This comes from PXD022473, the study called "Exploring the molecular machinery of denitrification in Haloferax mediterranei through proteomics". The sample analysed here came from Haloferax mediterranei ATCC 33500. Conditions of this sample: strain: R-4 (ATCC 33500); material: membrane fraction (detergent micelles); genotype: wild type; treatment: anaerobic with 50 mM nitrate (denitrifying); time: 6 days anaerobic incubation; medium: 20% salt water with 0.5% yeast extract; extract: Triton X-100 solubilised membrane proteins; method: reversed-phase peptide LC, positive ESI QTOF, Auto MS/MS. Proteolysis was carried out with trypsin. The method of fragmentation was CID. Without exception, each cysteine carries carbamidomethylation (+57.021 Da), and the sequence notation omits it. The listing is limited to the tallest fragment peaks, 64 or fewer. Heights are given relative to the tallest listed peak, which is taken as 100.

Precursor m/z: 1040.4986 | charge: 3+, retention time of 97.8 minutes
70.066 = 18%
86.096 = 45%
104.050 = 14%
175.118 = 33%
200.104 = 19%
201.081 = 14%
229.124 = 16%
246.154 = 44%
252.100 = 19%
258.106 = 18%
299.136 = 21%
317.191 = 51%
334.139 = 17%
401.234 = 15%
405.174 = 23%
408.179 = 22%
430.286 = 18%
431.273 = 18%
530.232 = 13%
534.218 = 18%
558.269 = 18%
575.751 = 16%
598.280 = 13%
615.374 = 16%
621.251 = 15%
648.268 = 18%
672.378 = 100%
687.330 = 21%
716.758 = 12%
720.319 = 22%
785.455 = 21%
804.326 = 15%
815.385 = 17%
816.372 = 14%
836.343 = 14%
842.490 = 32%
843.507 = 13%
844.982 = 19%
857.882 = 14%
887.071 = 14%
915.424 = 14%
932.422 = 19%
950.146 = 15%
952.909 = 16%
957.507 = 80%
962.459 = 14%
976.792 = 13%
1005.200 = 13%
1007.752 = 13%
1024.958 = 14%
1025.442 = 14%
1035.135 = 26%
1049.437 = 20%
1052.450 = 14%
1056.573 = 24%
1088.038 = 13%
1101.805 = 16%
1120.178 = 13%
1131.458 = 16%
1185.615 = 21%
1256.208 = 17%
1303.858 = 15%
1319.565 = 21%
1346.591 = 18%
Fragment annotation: 672.378 (y7), 957.507 (y10), 317.191 (y3), 86.096 (immonium L/I), 246.154 (y2), 175.118 (y1), 842.490 (y9), 1056.573 (y11), 405.174 (b4), 720.319 (b7), 785.455 (y8), 1319.565 (b13), 1185.615 (y12), 1049.437 (b10), 200.104 (int QA), 534.218 (b5), 258.106 (b3), 334.139 (int GFE), 229.124 (y2-17), 621.251 (b6)
Match: EAGFESVDDVQAASQSELAEVDGIGNALAAR (prob. 98%)
Molecular formula: C130H207N37O52
Precursor error: +1.6 ppm
Backbone bonds with an ion: 16 of 30
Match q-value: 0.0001
Protein match: Large ribosomal subunit protein eL32 (rpl32, I3R7P2)
Protein's organism: Haloferax mediterranei
Order not shown by the fragments: E1-G3, D8-V10, Q11-A13, S14-A19, G25-L28